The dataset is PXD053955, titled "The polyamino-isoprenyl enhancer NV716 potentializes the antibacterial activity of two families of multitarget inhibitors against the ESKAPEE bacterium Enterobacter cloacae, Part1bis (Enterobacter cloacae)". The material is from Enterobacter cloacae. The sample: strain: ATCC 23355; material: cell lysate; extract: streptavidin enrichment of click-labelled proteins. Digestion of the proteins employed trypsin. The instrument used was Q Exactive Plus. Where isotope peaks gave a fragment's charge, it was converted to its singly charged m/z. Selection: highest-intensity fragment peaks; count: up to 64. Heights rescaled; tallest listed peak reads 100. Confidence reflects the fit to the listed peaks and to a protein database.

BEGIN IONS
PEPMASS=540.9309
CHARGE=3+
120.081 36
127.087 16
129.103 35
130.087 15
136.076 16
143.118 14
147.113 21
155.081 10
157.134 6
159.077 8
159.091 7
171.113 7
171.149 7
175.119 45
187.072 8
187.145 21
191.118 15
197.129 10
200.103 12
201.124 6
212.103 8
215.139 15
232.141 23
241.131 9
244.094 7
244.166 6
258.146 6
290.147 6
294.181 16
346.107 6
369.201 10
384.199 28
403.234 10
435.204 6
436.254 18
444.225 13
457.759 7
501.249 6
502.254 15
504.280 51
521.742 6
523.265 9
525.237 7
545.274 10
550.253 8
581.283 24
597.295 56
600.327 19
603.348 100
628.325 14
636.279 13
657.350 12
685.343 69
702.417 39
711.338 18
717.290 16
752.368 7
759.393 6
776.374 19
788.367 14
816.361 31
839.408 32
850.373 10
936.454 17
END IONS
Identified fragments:
imm. F 120.081
y1 175.119
int AGA 200.103
int GPG 212.103
y2 232.141
b5^2 241.131
y3 369.201
b4 384.199
y5 597.295
a6 600.327
b6 628.325
a7 657.350
b7 685.343
y6 711.338
y9 936.454
Candidates:
1. [+27.9949]-RAGAPFGPGANPMHGR 80%
2. something unlisted 20%